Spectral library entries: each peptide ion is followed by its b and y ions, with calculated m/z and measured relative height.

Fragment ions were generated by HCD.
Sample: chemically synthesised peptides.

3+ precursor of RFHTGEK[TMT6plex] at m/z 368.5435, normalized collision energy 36
221.121	41	b3(2+)
271.645	9	b4(2+)
300.156	9	b5(2+)
304.177	61	b2
376.276	100	y1
441.236	51	b3
505.318	43	y2
562.340	87	y3
663.387	15	y4
728.347	4	b6

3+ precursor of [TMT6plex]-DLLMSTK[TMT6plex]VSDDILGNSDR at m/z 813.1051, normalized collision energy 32
175.119	56	y1
290.146	4	y2
345.197	23	b1
377.178	3	y3
458.281	14	b2
548.242	12	y5
571.365	21	b3
624.375	29	b7(2+)
661.326	10	y6
673.910	27	b8(2+)
702.406	14	b4
717.426	10	b9(2+)
774.410	64	y7
774.939	79	b10(2+)
789.438	10	b5
824.939	6	y13(2+)
832.453	100	b11(2+)
868.455	17	y14(2+)
888.995	28	b12(2+)
889.437	42	y8
933.975	14	y15(2+)
945.537	21	b13(2+)
974.047	6	b14(2+)
990.517	13	y16(2+)
1004.464	5	y9
1031.069	6	b15(2+)
1047.059	15	y17(2+)
1091.496	13	y10
1132.098	37	b17(2+)

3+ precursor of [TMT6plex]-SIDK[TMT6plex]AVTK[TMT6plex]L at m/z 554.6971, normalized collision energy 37
132.102	4	y1
317.202	18	b1
430.286	14	b2
451.789	16	b4(2+)
487.308	22	b5(2+)
489.360	9	y2
536.842	24	b6(2+)
545.313	66	b3
559.389	100	y6(2+)
587.366	15	b7(2+)
590.407	30	y3
616.903	12	y7(2+)
673.445	18	y8(2+)
689.476	12	y4
760.513	16	y5
973.608	5	b5

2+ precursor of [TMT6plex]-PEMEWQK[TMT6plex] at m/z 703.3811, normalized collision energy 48
327.223	3	b1
376.276	49	y1
456.266	100	b2
504.334	21	y2
587.306	34	b3
690.414	11	y3
716.349	37	b4
819.456	6	y4
950.497	3	y5